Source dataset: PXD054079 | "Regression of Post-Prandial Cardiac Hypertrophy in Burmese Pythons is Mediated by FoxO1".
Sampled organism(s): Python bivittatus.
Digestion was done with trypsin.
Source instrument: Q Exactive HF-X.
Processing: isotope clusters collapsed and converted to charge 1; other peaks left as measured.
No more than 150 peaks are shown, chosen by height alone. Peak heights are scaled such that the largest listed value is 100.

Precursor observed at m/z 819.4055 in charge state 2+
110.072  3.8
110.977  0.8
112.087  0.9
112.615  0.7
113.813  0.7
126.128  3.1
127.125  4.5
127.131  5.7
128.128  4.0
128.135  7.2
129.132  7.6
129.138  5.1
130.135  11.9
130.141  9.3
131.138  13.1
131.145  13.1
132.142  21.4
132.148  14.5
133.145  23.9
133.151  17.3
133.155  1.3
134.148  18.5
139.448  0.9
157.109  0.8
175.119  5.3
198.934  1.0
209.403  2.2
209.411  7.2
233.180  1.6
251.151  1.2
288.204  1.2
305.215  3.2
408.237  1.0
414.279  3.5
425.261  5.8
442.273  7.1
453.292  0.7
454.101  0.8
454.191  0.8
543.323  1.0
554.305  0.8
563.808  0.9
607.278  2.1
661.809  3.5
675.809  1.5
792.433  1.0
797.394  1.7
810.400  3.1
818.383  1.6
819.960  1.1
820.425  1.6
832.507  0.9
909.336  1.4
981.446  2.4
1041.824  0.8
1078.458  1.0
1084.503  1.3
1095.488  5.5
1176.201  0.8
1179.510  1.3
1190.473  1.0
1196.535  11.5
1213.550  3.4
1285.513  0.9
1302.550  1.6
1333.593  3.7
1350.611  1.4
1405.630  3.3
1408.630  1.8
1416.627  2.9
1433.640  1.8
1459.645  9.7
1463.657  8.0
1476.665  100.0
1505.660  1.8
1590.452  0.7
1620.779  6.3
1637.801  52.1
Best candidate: [TMTpro]-HTNYTM[Dioxidation]EHIR 0.85
Precursor mass error: +0.7 ppm | Bonds covered: 7 of 9 | Precursor neutral mass: 1636.796 Da
Peak labels:
110.072 → imm H
112.087 → imm R-17
126.128 → tag reporter
127.125 → tag reporter
127.131 → tag reporter
128.128 → tag reporter
128.135 → tag reporter
129.132 → tag reporter
129.138 → tag reporter
130.135 → tag reporter
130.141 → tag reporter
131.138 → tag reporter
131.145 → tag reporter
132.142 → tag reporter
132.148 → tag reporter
133.145 → tag reporter
133.151 → tag reporter
133.155 → tag reporter
134.148 → tag reporter
157.109 → y1-18
175.119 → y1
288.204 → y2
305.215 → tag ion
408.237 → y3-17
414.279 → a1
425.261 → y3
442.273 → b1
543.323 → b2
554.305 → y4
607.278 → b7^2
675.809 → b8^2
810.400 → parent-18^2
981.446 → y7
1078.458 → y8-17
1084.503 → b6
1095.488 → y8
1179.510 → y9-17
1196.535 → y9
1213.550 → b7
1333.593 → b8-17
1350.611 → b8
1637.801 → parent